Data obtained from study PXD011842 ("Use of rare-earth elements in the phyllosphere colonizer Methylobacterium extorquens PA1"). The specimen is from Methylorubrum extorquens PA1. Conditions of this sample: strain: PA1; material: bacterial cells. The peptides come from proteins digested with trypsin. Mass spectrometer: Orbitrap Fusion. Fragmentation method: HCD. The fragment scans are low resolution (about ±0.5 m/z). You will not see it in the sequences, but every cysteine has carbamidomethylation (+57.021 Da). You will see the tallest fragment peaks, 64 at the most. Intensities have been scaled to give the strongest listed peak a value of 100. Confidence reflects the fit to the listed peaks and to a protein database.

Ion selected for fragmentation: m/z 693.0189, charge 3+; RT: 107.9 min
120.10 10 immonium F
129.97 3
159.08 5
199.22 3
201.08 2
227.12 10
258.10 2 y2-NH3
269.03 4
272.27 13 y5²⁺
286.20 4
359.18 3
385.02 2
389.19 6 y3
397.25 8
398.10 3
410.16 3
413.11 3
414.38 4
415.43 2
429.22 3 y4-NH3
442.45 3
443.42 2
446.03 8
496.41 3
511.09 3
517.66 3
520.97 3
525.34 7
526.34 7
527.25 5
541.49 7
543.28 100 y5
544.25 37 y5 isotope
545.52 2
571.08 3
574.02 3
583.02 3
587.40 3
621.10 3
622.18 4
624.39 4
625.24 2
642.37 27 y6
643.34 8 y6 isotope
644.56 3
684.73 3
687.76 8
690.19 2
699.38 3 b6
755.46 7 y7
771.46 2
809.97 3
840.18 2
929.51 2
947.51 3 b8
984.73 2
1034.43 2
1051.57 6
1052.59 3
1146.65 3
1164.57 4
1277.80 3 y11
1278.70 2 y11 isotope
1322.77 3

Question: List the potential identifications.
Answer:
#1 GTPEWQTFFDLLVPGNQK (99%)